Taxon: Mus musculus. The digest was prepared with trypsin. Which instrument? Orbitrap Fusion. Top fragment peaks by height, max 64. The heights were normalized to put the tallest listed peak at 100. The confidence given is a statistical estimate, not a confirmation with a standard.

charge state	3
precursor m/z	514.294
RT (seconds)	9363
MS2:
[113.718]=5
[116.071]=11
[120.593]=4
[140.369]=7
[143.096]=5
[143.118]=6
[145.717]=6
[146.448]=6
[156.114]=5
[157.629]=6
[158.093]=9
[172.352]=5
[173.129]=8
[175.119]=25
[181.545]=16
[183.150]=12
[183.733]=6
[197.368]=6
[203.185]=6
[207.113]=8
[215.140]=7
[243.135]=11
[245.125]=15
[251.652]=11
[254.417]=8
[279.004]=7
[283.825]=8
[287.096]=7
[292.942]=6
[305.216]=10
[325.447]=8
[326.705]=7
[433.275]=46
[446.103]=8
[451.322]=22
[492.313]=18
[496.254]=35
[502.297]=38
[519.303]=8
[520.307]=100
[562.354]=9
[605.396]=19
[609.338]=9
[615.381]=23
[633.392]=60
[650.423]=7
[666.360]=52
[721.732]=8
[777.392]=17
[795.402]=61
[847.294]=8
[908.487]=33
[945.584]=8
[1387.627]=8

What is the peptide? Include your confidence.
(+304.21)-QSILEGLSFSR, almost certain, 99%

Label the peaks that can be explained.
158.093 → y_1-NH3
175.119 → y_1
215.140 → int LE-CO
243.135 → int LE
245.125 → y_2-NH3
305.216 → whole tag
433.275 → b_1
492.313 → a_2
496.254 → y_4
502.297 → b_2-H2O
520.307 → b_2
605.396 → a_3
609.338 → y_5
615.381 → b_3-H2O
633.392 → b_3
666.360 → y_6
777.392 → y_7-H2O
795.402 → y_7
908.487 → y_8

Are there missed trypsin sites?
Missed cleavages: none.

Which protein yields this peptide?
Constitutive coactivator of PPAR-gamma-like protein 1 (FAM120A, Q6A0A9), residues 838 to 848.

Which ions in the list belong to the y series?
y1, y4, y5, y6, y7 and y8.

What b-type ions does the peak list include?
b1, b2 and b3.